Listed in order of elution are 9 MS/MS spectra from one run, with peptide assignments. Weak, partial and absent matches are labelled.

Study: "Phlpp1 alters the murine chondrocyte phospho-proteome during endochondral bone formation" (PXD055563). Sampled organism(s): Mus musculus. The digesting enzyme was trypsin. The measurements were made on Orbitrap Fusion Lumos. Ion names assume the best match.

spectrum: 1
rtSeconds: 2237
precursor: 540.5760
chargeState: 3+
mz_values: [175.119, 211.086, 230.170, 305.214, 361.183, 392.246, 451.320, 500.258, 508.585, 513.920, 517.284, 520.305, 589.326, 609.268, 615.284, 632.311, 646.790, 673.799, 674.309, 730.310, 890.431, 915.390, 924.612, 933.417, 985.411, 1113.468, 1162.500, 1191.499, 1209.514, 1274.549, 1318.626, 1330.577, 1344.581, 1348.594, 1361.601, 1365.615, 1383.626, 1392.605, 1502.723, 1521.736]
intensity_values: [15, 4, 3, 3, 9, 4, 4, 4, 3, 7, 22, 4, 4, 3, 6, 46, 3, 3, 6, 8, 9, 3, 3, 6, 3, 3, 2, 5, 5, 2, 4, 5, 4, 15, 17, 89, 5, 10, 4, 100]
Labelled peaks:
| m/z | ion |
|---|---|
| 175.119 | y1 +R |
| 361.183 | y3 +GE |
| 517.284 | y4 +R |
| 632.311 | y5 +D |
| 933.417 | y7 +WD |
| 392.246 | b1 +[TMTpro]-S |
| 520.305 | b2 +Q |
| 500.258 | y4-NH3 |
| 615.284 | y5-NH3 |
| 730.310 | y6-NH3 |
| 589.326 | b3-H3PO4 |
| 890.431 | b5-H3PO4 |
| 674.309 | b9-H3PO4²⁺ |
| 305.214 | intact tag |
Peptide call: [TMTpro]-SQS[Phospho]WDDRGER
Conf.: 0.99
Also possible: none close
Modified residues: a TMTpro tag on the N-terminus and phosphorylation on S3; Bonds covered: 7 of 9; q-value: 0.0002; Observed mass: 1618.706 Da

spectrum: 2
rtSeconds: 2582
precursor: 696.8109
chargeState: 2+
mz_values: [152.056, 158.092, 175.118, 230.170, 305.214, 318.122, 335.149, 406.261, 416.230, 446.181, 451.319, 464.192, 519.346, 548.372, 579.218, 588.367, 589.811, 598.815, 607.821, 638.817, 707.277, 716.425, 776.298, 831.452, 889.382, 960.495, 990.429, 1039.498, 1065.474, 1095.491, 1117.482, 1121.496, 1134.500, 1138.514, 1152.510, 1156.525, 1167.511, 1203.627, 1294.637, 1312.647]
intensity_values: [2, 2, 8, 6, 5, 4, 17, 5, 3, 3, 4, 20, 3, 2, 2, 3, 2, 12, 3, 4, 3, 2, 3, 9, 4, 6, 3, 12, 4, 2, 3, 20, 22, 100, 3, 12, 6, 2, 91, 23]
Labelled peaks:
| m/z | ion |
|---|---|
| 175.118 | y1 +R |
| 335.149 | y2 +C[Carbamidomethyl] |
| 464.192 | y3 +E |
| 579.218 | y4 +D |
| 707.277 | y5 +Q |
| 406.261 | b1 +[TMTpro]-T |
| 519.346 | b2 +L |
| 158.092 | y1-NH3 |
| 318.122 | y2-NH3 |
| 446.181 | y3-H2O |
| 776.298 | y6-H3PO4 |
| 889.382 | y7-H3PO4 |
| 588.367 | b3-H3PO4 |
| 716.425 | b4-H3PO4 |
| 831.452 | b5-H3PO4 |
| 960.495 | b6-H3PO4 |
| 305.214 | intact tag |
Peptide call: [TMTpro]-TLS[Phospho]QDEC[Carbamidomethyl]R
Conf.: 0.99
Also possible: none close
Modified residues: a TMTpro tag on the N-terminus, phosphorylation on S3 and carbamidomethylation on C7; Bonds covered: 7 of 7; Observed mass: 1391.607 Da

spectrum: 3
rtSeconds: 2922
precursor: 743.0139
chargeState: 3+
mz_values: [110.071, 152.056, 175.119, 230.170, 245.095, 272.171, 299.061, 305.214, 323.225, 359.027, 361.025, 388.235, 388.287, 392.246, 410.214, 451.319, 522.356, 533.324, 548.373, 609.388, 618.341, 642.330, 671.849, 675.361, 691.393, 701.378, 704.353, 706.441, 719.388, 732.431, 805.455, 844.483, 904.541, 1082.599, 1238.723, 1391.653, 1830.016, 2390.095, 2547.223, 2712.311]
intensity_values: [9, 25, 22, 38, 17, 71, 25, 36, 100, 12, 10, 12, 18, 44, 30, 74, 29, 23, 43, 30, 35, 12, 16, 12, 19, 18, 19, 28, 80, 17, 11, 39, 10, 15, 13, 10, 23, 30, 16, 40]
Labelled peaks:
| m/z | ion |
|---|---|
| 451.319 | y1 +K[TMTpro] |
| 522.356 | y2 +A |
| 609.388 | y3 +S |
| 706.441 | y4 +P |
| 392.246 | b1 +[TMTpro]-S |
| 618.341 | b3 +PE |
| 719.388 | b4 +T |
| 388.235 | y5-H3PO4²⁺ |
| 701.378 | b4-H2O |
| 691.393 | a4 |
| 305.214 | intact tag |
Peptide call: [TMTpro]-SPETPM[Oxidation]C[Carbamidomethyl]GSSS[Phospho]PSAK[TMTpro]
Conf.: 0.90
Also possible: none close
Modified residues: a TMTpro tag on the N-terminus, oxidation on M6, carbamidomethylation on C7, phosphorylation on S11 and a TMTpro tag on K15; Bonds covered: 7 of 14; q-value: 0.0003; Observed mass: 2226.020 Da

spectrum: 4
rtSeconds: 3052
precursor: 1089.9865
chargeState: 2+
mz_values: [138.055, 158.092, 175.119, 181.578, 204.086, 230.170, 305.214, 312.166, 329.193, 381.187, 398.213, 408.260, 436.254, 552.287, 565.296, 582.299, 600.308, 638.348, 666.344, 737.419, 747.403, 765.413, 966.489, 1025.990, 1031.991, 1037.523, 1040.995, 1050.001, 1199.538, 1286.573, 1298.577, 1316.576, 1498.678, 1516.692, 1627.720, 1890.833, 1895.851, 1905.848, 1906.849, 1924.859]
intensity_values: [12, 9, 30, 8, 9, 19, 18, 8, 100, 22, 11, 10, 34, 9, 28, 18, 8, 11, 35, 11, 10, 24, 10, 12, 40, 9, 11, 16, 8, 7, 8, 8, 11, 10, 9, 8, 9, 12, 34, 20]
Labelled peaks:
| m/z | ion |
|---|---|
| 175.119 | y1 +R |
| 329.193 | y3 +PG |
| 436.254 | b1 +[TMTpro]-M |
| 565.296 | b2 +E |
| 666.344 | b3 +T |
| 765.413 | b4 +V |
| 966.489 | b6 +SN |
| 1037.523 | b7 +A |
| 158.092 | y1-NH3 |
| 312.166 | y3-NH3 |
| 398.213 | y4-H3PO4 |
| 582.299 | y6-H3PO4 |
| 1316.576 | y14-H3PO4 |
| 1516.692 | y16-H3PO4 |
| 747.403 | b4-H2O |
| 408.260 | a1 |
| 638.348 | a3 |
| 737.419 | a4 |
| 1040.995 | precursor-H3PO4²⁺ |
| 305.214 | intact tag |
Peptide call: [TMTpro]-METVSNASSSSNPSS[Phospho]PGR
Conf.: 0.80
Also possible: [TMTpro]-METVSNASSSS[Phospho]NPSSPGR [0.05]; another sequence or form [0.15]
Same sequence; the site is what is uncertain.
Observed mass: 2177.958 Da

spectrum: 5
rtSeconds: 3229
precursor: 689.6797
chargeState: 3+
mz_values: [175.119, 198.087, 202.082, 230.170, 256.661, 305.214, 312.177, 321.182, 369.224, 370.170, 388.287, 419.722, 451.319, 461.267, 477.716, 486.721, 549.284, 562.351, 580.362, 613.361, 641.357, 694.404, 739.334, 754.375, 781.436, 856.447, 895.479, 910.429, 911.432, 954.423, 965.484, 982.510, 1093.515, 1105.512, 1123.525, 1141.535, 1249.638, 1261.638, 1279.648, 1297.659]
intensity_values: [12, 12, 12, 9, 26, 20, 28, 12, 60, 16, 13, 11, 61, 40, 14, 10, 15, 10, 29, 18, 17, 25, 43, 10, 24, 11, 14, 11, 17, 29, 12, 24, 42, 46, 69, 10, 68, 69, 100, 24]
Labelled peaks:
| m/z | ion |
|---|---|
| 451.319 | y1 +K[TMTpro] |
| 580.362 | y2 +E |
| 694.404 | y3 +N |
| 781.436 | y4 +S |
| 895.479 | y5 +N |
| 982.510 | y6 +S |
| 562.351 | y2-H2O |
| 965.484 | y6-NH3 |
| 461.267 | b2-H3PO4 |
| 739.334 | b4-H2O |
| 954.423 | b6-H2O |
| 305.214 | intact tag |
Peptide call: [TMTpro]-SS[Phospho]PTQSLSNSNEK[TMTpro]
Conf.: 0.85
Also possible: [TMTpro]-S[Phospho]SPTQSLSNSNEK[TMTpro] [0.10]
Same sequence; the site is what is uncertain.
Modified residues: a TMTpro tag on the N-terminus, phosphorylation on S2 and a TMTpro tag on K13; Bonds covered: 6 of 12; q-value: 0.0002; Observed mass: 2066.017 Da

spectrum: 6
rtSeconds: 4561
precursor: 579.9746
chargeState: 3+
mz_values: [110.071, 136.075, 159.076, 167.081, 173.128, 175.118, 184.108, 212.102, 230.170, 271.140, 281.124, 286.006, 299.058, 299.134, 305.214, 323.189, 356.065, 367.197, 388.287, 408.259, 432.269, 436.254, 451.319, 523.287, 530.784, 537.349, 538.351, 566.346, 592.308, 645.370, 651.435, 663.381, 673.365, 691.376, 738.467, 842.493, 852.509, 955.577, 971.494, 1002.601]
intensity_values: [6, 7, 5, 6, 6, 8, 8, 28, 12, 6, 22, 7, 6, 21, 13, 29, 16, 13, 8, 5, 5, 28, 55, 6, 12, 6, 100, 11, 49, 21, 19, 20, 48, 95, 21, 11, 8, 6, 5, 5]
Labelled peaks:
| m/z | ion |
|---|---|
| 451.319 | y1 +K[TMTpro] |
| 538.351 | y2 +S |
| 651.435 | y3 +L |
| 738.467 | y4 +S |
| 852.509 | y5 +N |
| 436.254 | b1 +[TMTpro]-M |
| 523.287 | b2 +S |
| 592.308 | b3-H3PO4 |
| 691.376 | b4-H3PO4 |
| 408.259 | a1 |
| 184.108 | internal-PN-CO |
| 212.102 | internal-PN |
| 281.124 | internal-PNS-H2O |
| 299.134 | internal-PNS |
| 305.214 | intact tag |
Peptide call: [TMTpro]-MSS[Phospho]VPNSLSK[TMTpro]
Conf.: 0.98
Also possible: none close
Modified residues: a TMTpro tag on the N-terminus, phosphorylation on S3 and a TMTpro tag on K10; Bonds covered: 7 of 9; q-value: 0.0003; Observed mass: 1736.902 Da

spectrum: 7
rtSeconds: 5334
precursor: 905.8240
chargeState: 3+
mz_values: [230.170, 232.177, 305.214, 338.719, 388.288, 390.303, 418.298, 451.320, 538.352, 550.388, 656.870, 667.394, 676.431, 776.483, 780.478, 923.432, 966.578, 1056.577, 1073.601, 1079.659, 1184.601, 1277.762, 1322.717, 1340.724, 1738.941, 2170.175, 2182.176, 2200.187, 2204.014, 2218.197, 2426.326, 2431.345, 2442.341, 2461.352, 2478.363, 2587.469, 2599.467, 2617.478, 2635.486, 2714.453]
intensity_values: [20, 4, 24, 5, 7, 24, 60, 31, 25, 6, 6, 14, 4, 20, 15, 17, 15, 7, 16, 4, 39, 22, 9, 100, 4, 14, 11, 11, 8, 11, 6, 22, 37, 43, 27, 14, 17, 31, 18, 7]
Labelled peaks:
| m/z | ion |
|---|---|
| 451.320 | y1 +K[TMTpro] |
| 538.352 | y2 +S |
| 667.394 | y3 +E |
| 780.478 | y4 +L |
| 966.578 | y6 +SV |
| 1079.659 | y7 +I |
| 1277.762 | y9 +PT |
| 418.298 | b1 +[TMTpro]-L |
| 1073.601 | b7 |
| 2200.187 | y18-H3PO4 |
| 1056.577 | b7-NH3 |
| 1340.724 | b10-H3PO4 |
| 1738.941 | b14-H3PO4 |
| 390.303 | a1 |
| 305.214 | intact tag |
Peptide call: [TMTpro]-LPNNSSRPST[Phospho]PTISVLESK[TMTpro]
Conf.: 0.70
Also possible: [TMTpro]-LPNNSSRPS[Phospho]TPTISVLESK[TMTpro] [0.25]
Same sequence; the site is what is uncertain.
Observed mass: 2714.450 Da

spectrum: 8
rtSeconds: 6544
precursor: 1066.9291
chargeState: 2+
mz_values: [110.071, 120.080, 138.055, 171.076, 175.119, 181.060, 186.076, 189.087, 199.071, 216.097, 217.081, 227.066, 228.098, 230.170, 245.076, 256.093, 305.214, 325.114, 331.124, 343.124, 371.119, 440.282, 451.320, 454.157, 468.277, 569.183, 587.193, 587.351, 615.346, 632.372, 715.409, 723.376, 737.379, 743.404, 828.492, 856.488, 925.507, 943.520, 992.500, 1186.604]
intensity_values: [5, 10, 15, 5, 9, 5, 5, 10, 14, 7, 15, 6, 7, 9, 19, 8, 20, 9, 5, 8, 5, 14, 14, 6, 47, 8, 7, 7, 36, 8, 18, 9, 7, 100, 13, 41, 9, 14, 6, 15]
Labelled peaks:
| m/z | ion |
|---|---|
| 468.277 | b1 +[TMTpro]-Y |
| 615.346 | b2 +F |
| 743.404 | b3 +Q |
| 856.488 | b4 +I |
| 943.520 | b5 +S |
| 1186.604 | b7 +QD |
| 245.076 | y2-H2O |
| 925.507 | b5-H2O |
| 440.282 | a1 |
| 587.351 | a2 |
| 715.409 | a3 |
| 828.492 | a4 |
| 189.087 | internal-ES-CO |
| 199.071 | internal-ES-H2O |
| 216.097 | internal-SQ |
| 217.081 | internal-ES |
| 331.124 | internal-SQD |
| 120.080 | imm(F) |
| 305.214 | intact tag |
Peptide call: [TMTpro]-YFQISQDEDGS[Phospho]ESED
Conf.: 0.45
Also possible: [TMTpro]-YFQISQDEDGSES[Phospho]ED [0.40]
Same sequence; the site is what is uncertain.
Observed mass: 2131.844 Da

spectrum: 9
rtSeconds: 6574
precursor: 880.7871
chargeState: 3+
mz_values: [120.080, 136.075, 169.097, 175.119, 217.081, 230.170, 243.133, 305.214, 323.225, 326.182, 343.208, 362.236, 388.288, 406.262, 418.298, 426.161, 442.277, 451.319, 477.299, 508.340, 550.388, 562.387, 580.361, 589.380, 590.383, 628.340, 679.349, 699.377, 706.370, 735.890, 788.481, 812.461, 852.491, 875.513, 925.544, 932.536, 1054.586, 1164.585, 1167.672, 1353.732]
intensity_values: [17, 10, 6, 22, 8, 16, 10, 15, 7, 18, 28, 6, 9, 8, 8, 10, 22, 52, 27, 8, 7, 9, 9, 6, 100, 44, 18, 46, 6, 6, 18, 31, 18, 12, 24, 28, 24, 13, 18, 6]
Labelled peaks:
| m/z | ion |
|---|---|
| 175.119 | y1 +R |
| 343.208 | y3 +PA |
| 442.277 | y4 +V |
| 628.340 | y6 +GE |
| 699.377 | y7 +A |
| 812.461 | y8 +L |
| 925.544 | y9 +L |
| 1054.586 | y10 +E |
| 1167.672 | y11 +L |
| 1353.732 | y13 +GE |
| 406.262 | b1 +[TMTpro]-T |
| 477.299 | b2 +A |
| 590.383 | b3 +L |
| 788.481 | b5 +PT |
| 875.513 | b6 +S |
| 932.536 | b7 +G |
| 326.182 | y3-NH3 |
| 562.387 | a3 |
| 169.097 | internal-PA |
| 243.133 | internal-EL |
| 305.214 | intact tag |
Peptide call: [TMTpro]-TALPTSGS[Phospho]STGELELLAGEVPAR
Conf.: 0.45
Also possible: [TMTpro]-TALPTSGSS[Phospho]TGELELLAGEVPAR [0.40]; [TMTpro]-TALPTSGSST[Phospho]GELELLAGEVPAR [0.15]
Same sequence; the site is what is uncertain.
Observed mass: 2639.339 Da